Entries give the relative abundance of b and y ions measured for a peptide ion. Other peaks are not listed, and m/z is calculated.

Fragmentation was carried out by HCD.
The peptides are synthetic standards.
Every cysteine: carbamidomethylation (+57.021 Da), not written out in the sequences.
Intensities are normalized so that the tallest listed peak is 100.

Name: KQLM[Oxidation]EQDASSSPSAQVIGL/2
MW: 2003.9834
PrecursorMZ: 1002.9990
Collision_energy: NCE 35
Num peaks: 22
132.102 11 y1
189.123 33 y2
257.161 15 b2
302.207 28 y3
370.245 30 b3
401.276 7 y4
517.280 21 b4
524.242 25 b9^2
611.274 14 b11^2
646.323 29 b5
703.317 15 b13^2
738.835 7 b14^2
774.381 32 b6
784.456 8 y8
802.865 9 b15^2
852.399 17 b16^2
889.408 49 b7
960.445 58 b8
1047.478 49 b9
1134.510 39 b10
1221.542 100 b11
1476.663 9 b14

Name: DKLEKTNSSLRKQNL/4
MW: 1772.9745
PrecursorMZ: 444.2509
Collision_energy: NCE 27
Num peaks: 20
132.102 19 y1
244.129 10 b2
246.145 3 y2
357.213 5 b3
415.224 3 b7^2
430.249 10 y11^3
467.600 11 b12^3
473.263 23 y12^3
473.277 23 y8^2
486.256 6 b4
510.286 7 b13^3
510.958 100 y13^3
530.299 18 y9^2
548.301 16 b14^3
553.656 5 y14^3
580.823 16 y10^2
614.351 4 b5
644.870 12 y11^2
700.896 3 b12^2
709.392 10 y12^2

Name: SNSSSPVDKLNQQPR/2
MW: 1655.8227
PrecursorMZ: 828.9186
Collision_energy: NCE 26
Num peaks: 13
202.082 20 b2
272.172 40 y2
400.230 29 y3
597.833 100 y10^2
641.349 31 y11^2
642.332 42 y5
728.381 47 y13^2
755.416 33 y6
883.511 61 y7
998.538 49 y8
1097.606 27 y9
1194.659 93 y10
1281.691 31 y11

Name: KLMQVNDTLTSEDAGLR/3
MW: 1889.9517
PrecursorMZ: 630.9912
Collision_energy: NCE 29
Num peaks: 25
175.119 22 y1
242.186 4 b2
288.203 4 y2
345.224 13 y3
373.227 5 b3
416.262 28 y4
424.709 8 y8^2
465.739 12 b8^2
481.251 9 y9^2
531.289 41 y5
572.805 6 b10^2
600.354 14 b5
616.321 4 b11^2
660.331 34 y6
714.397 6 b6
747.363 81 y7
773.875 12 b14^2
802.385 5 b15^2
825.394 5 y15^2
829.424 19 b7
848.411 100 y8
930.471 37 b8
961.495 16 y9
1043.555 21 b9
1144.603 5 b10

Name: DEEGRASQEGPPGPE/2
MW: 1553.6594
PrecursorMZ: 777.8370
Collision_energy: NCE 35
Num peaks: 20
245.077 10 b2
245.113 100 y2
302.135 13 y3
374.119 1 b3
399.187 47 y4
437.188 2 b8^2
496.240 75 y5
530.221 2 b10^2
553.262 12 y6
578.747 3 b11^2
587.242 13 b5
627.273 2 b12^2
658.279 4 b6
745.311 7 b7
873.370 16 b8
1002.412 31 b9
1059.434 75 b10
1156.487 14 b11
1181.555 6 y12
1310.561 23 b13

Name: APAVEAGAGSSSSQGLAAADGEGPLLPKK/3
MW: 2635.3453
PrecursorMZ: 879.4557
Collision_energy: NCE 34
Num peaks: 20
147.113 23 y1
169.097 55 b2
240.134 66 b3
275.208 15 y2
339.203 23 b4
372.261 100 y3
468.245 24 b5
485.345 24 y4
539.282 14 b6
596.304 10 b7
667.341 17 b8
752.503 27 y7
811.394 11 b10
938.567 35 y9
1049.542 16 y23^2
1053.594 29 y10
1124.631 45 y11
1195.668 30 y12
1257.571 24 b15
1266.705 24 y13

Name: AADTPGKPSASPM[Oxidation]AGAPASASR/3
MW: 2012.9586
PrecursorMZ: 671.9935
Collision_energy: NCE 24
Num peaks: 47
143.081 6 b2
175.119 1 y1
258.108 10 b3
262.151 1 y2
294.659 18 y6^2
330.177 2 y7^2
333.188 1 y3
359.156 35 b4
394.206 1 y9^2
420.220 2 y4
448.727 1 b10^2
456.209 1 b5
467.724 1 y10^2
491.257 2 y5
492.243 1 b11^2
516.251 100 y11^2
540.770 2 b12^2
559.767 6 y12^2
588.310 64 y6
614.287 7 b13^2
641.325 4 b7
649.806 4 b14^2
659.347 9 y7
678.317 11 b15^2
687.328 6 y15^2
713.835 8 b16^2
716.369 29 y8
738.378 1 b8
751.375 1 y16^2
762.362 1 b17^2
779.886 4 y17^2
787.406 22 y9
825.410 1 b9
828.412 64 y18^2
841.396 1 b19^2
878.936 5 y19^2
896.447 4 b10
934.441 5 y10
936.449 10 y20^2
983.479 32 b11
1031.494 3 y11
1118.526 1 y12
1227.567 1 b13
1298.604 1 b14
1355.626 1 b15
1373.648 1 y15
1426.663 2 b16

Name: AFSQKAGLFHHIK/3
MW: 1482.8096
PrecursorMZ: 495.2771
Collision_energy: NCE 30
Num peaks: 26
147.113 15 y1
219.113 22 b2
260.197 9 y2
267.661 3 y4^2
306.145 2 b3
341.195 5 y5^2
397.256 12 y3
461.767 6 y8^2
525.814 22 y9^2
534.315 14 y4
544.288 3 b10^2
562.298 1 b5
589.843 6 y10^2
612.817 5 b11^2
633.359 100 y11^2
669.359 3 b12^2
681.383 11 y5
690.357 5 b7
706.893 20 y12^2
794.467 3 y6
803.441 4 b8
851.489 16 y7
922.526 24 y8
950.509 2 b9
1050.621 10 y9
1087.568 3 b10

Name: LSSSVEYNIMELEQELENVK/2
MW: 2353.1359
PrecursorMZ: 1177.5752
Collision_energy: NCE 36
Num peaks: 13
147.113 39 y1
201.123 100 b2
246.181 39 y2
360.224 75 y3
489.267 33 y4
602.351 93 y5
731.393 37 y6
859.452 41 y7
988.495 46 y8
1101.579 34 y9
1230.621 39 y10
1361.662 70 y11
1474.746 31 y12

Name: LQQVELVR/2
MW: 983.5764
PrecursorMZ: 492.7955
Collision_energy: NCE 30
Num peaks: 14
175.119 13 y1
242.150 33 b2
274.187 6 y2
308.195 1 y5^2
370.208 7 b3
387.271 12 y3
436.253 2 y7^2
469.277 1 b4
516.314 24 y4
598.320 1 b5
615.382 35 y5
711.404 1 b6
743.441 100 y6
871.500 6 y7

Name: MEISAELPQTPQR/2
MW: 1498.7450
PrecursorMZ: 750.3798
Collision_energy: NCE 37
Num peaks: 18
175.119 9 y1
261.090 67 b2
303.178 1 y2
363.698 3 y6^2
374.174 8 b3
400.230 17 y3
461.206 2 b4
501.278 7 y4
532.244 3 b5
629.337 3 y5
661.286 2 b6
726.389 100 y6
839.473 31 y7
968.516 22 y8
1039.553 16 y9
1126.585 35 y10
1239.669 9 y11
1368.712 1 y12

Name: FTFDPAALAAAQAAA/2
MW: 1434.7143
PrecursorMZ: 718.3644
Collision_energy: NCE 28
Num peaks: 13
161.092 74 y2
232.129 29 y3
249.123 77 b2
360.188 22 y4
396.192 16 b3
511.219 68 b4
573.299 30 y7
686.383 36 y8
750.346 54 b7
863.430 100 b8
934.467 73 b9
1005.504 73 b10
1204.600 17 b12

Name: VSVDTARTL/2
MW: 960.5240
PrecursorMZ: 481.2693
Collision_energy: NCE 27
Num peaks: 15
132.102 6 y1
187.108 42 b2
233.150 2 y2
388.219 4 y7^2
389.251 3 y3
401.203 3 b4
415.722 1 b8^2
431.735 2 y8^2
460.288 13 y4
561.336 41 y5
676.362 100 y6
729.389 1 b7
775.431 74 y7
830.437 4 b8
862.463 76 y8